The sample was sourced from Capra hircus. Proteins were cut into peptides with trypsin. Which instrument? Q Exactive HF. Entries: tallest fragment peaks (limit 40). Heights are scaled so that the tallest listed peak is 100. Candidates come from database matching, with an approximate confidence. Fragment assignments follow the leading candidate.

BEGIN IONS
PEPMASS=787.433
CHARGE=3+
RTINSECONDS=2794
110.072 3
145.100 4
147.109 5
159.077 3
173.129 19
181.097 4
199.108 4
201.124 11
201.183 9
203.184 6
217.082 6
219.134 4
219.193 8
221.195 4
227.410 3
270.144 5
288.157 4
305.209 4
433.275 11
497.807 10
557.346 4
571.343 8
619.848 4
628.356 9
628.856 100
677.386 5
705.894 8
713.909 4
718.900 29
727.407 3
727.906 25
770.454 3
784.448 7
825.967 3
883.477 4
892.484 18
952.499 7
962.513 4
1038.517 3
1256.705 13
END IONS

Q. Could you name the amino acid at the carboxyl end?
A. Serine, i.e. S.

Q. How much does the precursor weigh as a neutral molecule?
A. The m/z less the proton mass (1.00728), all multiplied by 3, is 2359.277 Da.

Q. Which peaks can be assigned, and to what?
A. y2 at 219.134 | b3++ at 497.807 | b4++ at 571.343 | b5 at 1256.705 | b5++ at 628.856 | b6++ at 677.386 | b7++ at 727.906 | b8++ at 784.448 | b10++ at 892.484 | y2-H2O at 201.124 | y3-H2O at 288.157 | b5-H2O++ at 619.848 | b7-H2O++ at 718.900 | b9-H2O++ at 825.967 | b10-H2O++ at 883.477 | b12-H2O++ at 962.513 | int AS at 159.077 | int PT-H2O at 181.097 | int PT at 199.108 | int TD at 217.082 | intact tag at 305.209

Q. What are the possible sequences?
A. (+304.21)-QK(+304.21)EFDPTITDASLSLS
P(correct): 99%